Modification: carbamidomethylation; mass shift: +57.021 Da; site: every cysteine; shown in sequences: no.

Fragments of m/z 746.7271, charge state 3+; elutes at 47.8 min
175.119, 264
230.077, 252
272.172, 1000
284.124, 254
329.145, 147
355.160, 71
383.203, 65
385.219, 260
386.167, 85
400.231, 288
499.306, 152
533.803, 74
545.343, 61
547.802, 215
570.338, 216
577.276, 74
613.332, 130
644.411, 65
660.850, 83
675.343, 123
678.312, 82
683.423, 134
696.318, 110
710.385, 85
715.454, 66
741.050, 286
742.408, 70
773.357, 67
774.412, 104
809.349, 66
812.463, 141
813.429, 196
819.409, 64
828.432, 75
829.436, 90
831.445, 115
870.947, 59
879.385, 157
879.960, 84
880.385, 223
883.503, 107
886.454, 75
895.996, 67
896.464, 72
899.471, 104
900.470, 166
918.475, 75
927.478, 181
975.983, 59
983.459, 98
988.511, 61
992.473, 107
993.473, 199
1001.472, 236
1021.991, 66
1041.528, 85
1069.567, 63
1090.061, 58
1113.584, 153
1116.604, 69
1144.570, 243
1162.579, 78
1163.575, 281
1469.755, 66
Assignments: {"175.119": "y1", "577.276": "y4", "819.409": "y6", "918.475": "y7", "1144.570": "y9", "813.429": "y13++", "927.478": "y15++", "1041.528": "y17++", "385.219": "b3", "613.332": "b5", "547.802": "b9++", "660.850": "b11++", "710.385": "b12++", "831.445": "b14++", "975.983": "b16++", "900.470": "y7-H2O", "741.050": "prec-NH3+++"}
Match: RLDLDRPVEPEVIEECLR (prob. 0.90)
Formula: C95H160N28O32S
Calculated monoisotopic mass: 2237.1474 Da
Explained intensity: 29%
Cleavages seen: 9 of 17
From protein: Oxidoreductase (FRAAL6601, Q0RBG2)
Location: 21-38
Organism: Frankia alni
Measured neutral mass: 2237.159 Da
Residues the ladder does not order: L2-D3, L4-D5, R6-E9, P10-E11, I13-E14, E15-C16
Likely co-fragmented peptide: HPAPPSADLDPADAAELAVPGAR, charge 3, m/z 746.71; its peaks: y4 400.231, y6 570.338, y7 683.423, b8 773.357, y8 812.463, y9 883.503, b10 1001.472, y11 1069.567

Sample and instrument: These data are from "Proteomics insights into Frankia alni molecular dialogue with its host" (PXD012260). Origin (species): Frankia alni ACN14a. The sample: strain: ACN14a. Digestion of the proteins employed trypsin. The data come from Q Exactive.